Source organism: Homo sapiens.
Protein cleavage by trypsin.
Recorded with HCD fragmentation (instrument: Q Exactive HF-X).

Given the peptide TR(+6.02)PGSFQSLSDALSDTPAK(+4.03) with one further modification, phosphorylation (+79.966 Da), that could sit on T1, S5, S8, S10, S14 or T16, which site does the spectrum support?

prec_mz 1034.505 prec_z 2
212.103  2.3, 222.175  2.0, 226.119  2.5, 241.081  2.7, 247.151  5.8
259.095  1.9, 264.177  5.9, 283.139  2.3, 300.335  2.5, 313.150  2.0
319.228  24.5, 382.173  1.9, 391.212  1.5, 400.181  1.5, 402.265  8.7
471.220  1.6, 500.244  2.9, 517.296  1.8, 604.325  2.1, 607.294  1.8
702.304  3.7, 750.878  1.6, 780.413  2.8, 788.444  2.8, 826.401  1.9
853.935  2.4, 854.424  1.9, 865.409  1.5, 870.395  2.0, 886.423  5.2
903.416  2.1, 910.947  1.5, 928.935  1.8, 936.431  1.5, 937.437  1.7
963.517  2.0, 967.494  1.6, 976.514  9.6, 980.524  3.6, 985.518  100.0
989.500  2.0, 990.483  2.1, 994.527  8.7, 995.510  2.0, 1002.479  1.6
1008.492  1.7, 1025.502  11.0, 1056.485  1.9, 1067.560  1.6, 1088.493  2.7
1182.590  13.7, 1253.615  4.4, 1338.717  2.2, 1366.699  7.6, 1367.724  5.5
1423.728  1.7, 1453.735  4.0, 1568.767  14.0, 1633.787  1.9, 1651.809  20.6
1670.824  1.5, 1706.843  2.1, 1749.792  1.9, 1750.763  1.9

The fragment evidence, y4 at 500.244, b14 at 1453.735 and b15 at 1568.767, agrees with T16 but not with S14. b11 at 1182.590, b13 at 1366.699 and b15 at 1568.767 can be matched with the modification on T16, but not with it on S10. Checked against b11 at 1182.590, b13 at 1366.699 and b15 at 1568.767: T16 fits, no fit for S8. site: T16 | peptide: TR(+6.02)PGSFQSLSDALSDT(+79.97)PAK(+4.03).

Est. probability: 99%
Annotated peaks: 222.175 = y2 +AK(+4.03), 319.228 = y3 +P, 500.244 = y4 +T(+79.97), 702.304 = y6 +SD, 886.423 = y8 +AL, 1088.493 = y10 +SD, 264.177 = b2 +TR(+6.02), 780.413 = b7, 980.524 = b9 +SL, 1067.560 = b10 +S, 1182.590 = b11 +D, 1253.615 = b12 +A, 1366.699 = b13 +L, 1453.735 = b14 +S, 1568.767 = b15 +D, 1749.792 = b16 +T(+79.97), 402.265 = y4-H3PO4, 517.296 = y5-H3PO4, 604.325 = y6-H3PO4, 788.444 = y8-H3PO4, 1706.843 = y17-H3PO4, 853.935 = y17-H3PO4(2+), 247.151 = b2-NH3, 963.517 = b9-NH3, 1651.809 = b16-H3PO4, 826.401 = b16-H3PO4(2+), 1338.717 = a13, 985.518 = precursor-H3PO4(2+), 1025.502 = precursor-H2O(2+)